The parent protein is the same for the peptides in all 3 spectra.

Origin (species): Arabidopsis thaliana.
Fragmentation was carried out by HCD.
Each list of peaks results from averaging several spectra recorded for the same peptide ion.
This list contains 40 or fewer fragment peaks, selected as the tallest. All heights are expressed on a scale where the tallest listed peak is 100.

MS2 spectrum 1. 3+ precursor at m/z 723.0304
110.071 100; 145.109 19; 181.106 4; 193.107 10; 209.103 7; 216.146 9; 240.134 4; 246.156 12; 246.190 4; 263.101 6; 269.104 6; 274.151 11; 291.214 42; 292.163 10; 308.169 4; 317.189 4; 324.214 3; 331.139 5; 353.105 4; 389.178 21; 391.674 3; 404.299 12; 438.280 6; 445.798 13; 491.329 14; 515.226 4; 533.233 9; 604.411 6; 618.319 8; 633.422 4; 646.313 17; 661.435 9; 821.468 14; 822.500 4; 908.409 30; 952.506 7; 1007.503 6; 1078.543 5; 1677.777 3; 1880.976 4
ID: (+144.10)-EN(+0.98)GSLFDVAHMC(+57.02)GLSLK(+144.10), high
Identified fragments:
110.071 100 Imm-H; 145.109 19 whole tag; 181.106 4 int. AH-CO; 193.107 10 ?; 209.103 7 int. AH; 216.146 9 ?; 240.134 4 ?; 246.156 12 a1; 246.190 4 ?; 263.101 6 int. FD; 269.104 6 int. HM; 274.151 11 b1; 291.214 42 y1; 292.163 10 ?; 308.169 4 int. VAH; 317.189 4 ?; 324.214 3 ?; 331.139 5 int. C(+57.02)GL; 353.105 4 ?; 389.178 21 b2; 391.674 3 ?; 404.299 12 y2; 438.280 6 ?; 445.798 13 ?; 491.329 14 y3; 515.226 4 b4-H2O; 533.233 9 b4; 604.411 6 y4; 618.319 8 a5; 633.422 4 ?; 646.313 17 b5; 661.435 9 y5; 821.468 14 y6; 822.500 4 ?; 908.409 30 b7; 952.506 7 y7; 1007.503 6 ?; 1078.543 5 ?; 1677.777 3 ?; 1880.976 4 ?

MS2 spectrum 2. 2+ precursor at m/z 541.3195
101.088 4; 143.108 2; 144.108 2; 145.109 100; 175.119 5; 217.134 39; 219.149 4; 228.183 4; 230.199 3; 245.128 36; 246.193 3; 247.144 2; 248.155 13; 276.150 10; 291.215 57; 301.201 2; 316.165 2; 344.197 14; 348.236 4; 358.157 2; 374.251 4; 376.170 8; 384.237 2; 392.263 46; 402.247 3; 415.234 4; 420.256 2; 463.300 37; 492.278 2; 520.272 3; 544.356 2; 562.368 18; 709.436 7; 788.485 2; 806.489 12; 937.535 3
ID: (+144.10)-MPFVATK(+144.10), high
Identified fragments:
101.088 4 ?; 143.108 2 ?; 144.108 2 ?; 145.109 100 whole tag; 175.119 5 ?; 217.134 39 int. PF-CO; 219.149 4 int. FV-CO; 228.183 4 ?; 230.199 3 ?; 245.128 36 int. PF; 246.193 3 ?; 247.144 2 int. FV; 248.155 13 a1; 276.150 10 b1; 291.215 57 y1; 301.201 2 ?; 316.165 2 ?; 344.197 14 int. PFV; 348.236 4 ?; 358.157 2 ?; 374.251 4 y2-H2O; 376.170 8 ?; 384.237 2 ?; 392.263 46 y2; 402.247 3 ?; 415.234 4 int. PFVA; 420.256 2 ?; 463.300 37 y3; 492.278 2 a3; 520.272 3 b3; 544.356 2 y4-H2O; 562.368 18 y4; 709.436 7 y5; 788.485 2 y6-H2O; 806.489 12 y6; 937.535 3 ?

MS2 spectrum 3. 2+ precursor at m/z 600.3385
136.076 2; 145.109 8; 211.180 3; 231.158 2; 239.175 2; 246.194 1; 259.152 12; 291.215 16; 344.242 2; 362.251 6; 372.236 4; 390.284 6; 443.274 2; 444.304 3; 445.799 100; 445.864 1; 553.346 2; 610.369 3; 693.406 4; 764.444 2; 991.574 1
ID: (+144.10)-NIAM(+15.99)GYVK(+144.10), high
Identified fragments:
136.076 2 Imm-Y; 145.109 8 whole tag; 211.180 3 ?; 231.158 2 a1; 239.175 2 ?; 246.194 1 ?; 259.152 12 b1; 291.215 16 y1; 344.242 2 a2; 362.251 6 ?; 372.236 4 b2; 390.284 6 y2; 443.274 2 b3; 444.304 3 ?; 445.799 100 ?; 445.864 1 ?; 553.346 2 y3; 610.369 3 y4; 693.406 4 y5-CH4SO; 764.444 2 y6-CH4SO; 991.574 1 ?

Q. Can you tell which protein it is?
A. Aminomethyltransferase, mitochondrial (GDCST, O65396).

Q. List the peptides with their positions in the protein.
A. ENGSLFDVAHMCGLSLK (77-93), NIAMGYVK (364-371), MPFVATK (397-403).

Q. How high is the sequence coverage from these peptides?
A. Covered residues: 32/408 (8%).